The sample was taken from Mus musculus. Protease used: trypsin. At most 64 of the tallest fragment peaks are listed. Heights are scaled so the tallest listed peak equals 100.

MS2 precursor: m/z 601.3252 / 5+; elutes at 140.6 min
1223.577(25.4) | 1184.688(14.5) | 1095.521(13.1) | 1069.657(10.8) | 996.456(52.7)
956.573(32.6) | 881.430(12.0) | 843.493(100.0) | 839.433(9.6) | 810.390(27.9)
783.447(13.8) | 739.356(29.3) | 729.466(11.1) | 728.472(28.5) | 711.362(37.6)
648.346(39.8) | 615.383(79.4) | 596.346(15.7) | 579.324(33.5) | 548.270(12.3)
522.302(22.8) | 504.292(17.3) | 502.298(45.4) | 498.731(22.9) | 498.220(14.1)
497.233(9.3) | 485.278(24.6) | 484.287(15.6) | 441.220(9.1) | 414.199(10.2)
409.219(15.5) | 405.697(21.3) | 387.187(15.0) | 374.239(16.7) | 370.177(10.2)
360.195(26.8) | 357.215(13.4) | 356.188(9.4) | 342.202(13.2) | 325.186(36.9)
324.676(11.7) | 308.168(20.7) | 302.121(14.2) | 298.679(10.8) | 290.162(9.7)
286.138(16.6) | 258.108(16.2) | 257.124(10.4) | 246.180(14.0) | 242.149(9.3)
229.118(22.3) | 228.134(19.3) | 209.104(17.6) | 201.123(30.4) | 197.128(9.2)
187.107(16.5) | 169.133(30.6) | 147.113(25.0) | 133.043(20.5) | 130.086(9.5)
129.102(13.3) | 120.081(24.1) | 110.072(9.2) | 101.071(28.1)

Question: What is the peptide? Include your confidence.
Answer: AHVTLGC(+57.02)AADVQPVQTGLDLLDILQQVK
Est. probability: 0.99

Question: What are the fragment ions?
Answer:
  147.113 y1
  246.180 y2
  374.239 y3
  502.298 y4
  615.383 y5
  728.472 y6
  843.493 y7
  956.573 y8
  1069.657 y9
  1184.688 y10
  209.104 b2
  308.168 b3
  409.219 b4
  522.302 b5
  579.324 b6
  290.162 b6(2+)
  739.356 b7
  370.177 b7(2+)
  810.390 b8
  405.697 b8(2+)
  881.430 b9
  441.220 b9(2+)
  996.456 b10
  498.731 b10(2+)
  1095.521 b11
  548.270 b11(2+)
  1223.577 b12
  129.102 y1-H2O
  130.086 y1-NH3
  357.215 y3-NH3
  484.287 y4-H2O
  485.278 y4-NH3
  783.447 y14-H2O(2+)
  504.292 b5-H2O
  711.362 a7
  169.133 PV-CO internal
  197.128 PV internal
  201.123 VT internal
  228.134 VQ internal
  229.118 LD internal
  242.149 LQ internal
  257.124 QQ internal
  258.108 AAD internal
  286.138 ADV internal
  325.186 VQP internal
  342.202 LDL internal
  387.187 TGLD internal
  414.199 ADVQ internal
  101.071 imm Q
  110.072 imm H
  133.043 imm C(cam)

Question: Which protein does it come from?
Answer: 2',3'-cyclic-nucleotide 3'-phosphodiesterase (Cnp, P16330), residues 328 to 355.

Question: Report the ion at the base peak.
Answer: The ion y7 gives the peak at m/z 843.493; it corresponds to the last 7 residues (DILQQVK), charge 1+.

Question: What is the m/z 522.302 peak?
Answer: The signal at m/z 522.302 is annotated b5: the first 5 residues (AHVTL), charge 1+.